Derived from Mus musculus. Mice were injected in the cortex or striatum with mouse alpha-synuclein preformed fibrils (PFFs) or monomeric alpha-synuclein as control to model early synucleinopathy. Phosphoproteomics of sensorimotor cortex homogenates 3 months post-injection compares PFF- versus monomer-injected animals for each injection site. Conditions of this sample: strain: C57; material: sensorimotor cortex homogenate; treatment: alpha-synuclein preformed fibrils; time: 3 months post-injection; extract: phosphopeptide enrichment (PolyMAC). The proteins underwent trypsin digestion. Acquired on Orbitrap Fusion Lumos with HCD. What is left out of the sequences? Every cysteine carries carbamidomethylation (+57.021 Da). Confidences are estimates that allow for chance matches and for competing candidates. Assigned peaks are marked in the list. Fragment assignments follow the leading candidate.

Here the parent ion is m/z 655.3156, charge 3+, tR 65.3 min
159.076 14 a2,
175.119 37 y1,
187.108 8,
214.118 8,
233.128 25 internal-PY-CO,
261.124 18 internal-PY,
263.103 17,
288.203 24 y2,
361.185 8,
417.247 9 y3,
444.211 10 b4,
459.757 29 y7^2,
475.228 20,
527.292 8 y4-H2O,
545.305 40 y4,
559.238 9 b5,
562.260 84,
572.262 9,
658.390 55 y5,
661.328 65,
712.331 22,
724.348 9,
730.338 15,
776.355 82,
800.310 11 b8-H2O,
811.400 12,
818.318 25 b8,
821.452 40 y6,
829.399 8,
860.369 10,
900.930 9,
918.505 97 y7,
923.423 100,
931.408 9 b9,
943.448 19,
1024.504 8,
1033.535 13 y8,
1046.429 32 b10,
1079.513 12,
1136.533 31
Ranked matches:
- DAKEDDSGLDPYIQELR - 99%
PTMs: none | Theoretical neutral mass: 1962.9171 Da | Matched intensity: 47% | From protein: Uroporphyrinogen-III synthase (Uros, P51163) | Location: 8-24 | Measured neutral mass: 1962.925 Da